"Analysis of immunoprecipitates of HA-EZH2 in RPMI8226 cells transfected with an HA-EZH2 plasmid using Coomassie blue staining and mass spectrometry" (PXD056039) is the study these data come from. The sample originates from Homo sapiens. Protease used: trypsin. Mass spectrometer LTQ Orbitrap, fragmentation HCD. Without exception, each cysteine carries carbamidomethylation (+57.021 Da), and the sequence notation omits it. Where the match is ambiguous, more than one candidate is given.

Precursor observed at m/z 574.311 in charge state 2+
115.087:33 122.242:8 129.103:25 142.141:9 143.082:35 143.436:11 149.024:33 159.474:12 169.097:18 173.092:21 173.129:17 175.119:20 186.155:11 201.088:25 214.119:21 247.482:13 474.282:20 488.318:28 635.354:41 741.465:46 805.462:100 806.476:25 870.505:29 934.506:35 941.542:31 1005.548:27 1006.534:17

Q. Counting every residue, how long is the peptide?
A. 11 amino acid residues.

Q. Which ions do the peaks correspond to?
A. y7 = 805.462, y7-CH4SO = 741.465, y5 = 635.354, y8 = 934.506, b2 = 143.082, a2 = 115.087, y9-CH4SO = 941.542, y8-CH4SO = 870.505, y4 = 488.318, y9 = 1005.548, internal AE = 201.088, b3 = 214.119, internal AE-CO = 173.092, y1 = 175.119

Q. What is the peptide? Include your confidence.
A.
1) AAAEGLM[Oxidation]SLLR	99%